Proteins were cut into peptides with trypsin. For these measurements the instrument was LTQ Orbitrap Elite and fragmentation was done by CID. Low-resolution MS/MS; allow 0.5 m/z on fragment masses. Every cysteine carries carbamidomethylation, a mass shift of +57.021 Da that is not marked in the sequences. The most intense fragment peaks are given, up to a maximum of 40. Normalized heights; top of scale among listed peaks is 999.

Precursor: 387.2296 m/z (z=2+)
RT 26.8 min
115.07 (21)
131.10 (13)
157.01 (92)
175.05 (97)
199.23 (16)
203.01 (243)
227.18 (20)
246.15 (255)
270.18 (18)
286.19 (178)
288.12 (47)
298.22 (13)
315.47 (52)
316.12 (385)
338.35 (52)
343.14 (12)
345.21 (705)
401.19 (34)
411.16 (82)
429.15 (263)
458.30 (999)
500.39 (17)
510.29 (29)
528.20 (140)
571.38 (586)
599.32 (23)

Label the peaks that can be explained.
458.30 is y(4); 345.21 is y(3); 571.38 is y(5); 316.12 is b(3); 429.15 is b(4); 246.15 is y(2); 203.01 is b(2); 286.19 is y(5)^2; 528.20 is b(5); 175.05 is a(2) or y(1); 157.01 is y(1)-H2O; 411.16 is b(4)-H2O; 288.12 is a(3); 401.19 is a(4); 510.29 is b(5)-H2O; 599.32 is b(6)

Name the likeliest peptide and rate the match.
SDILVAR 99%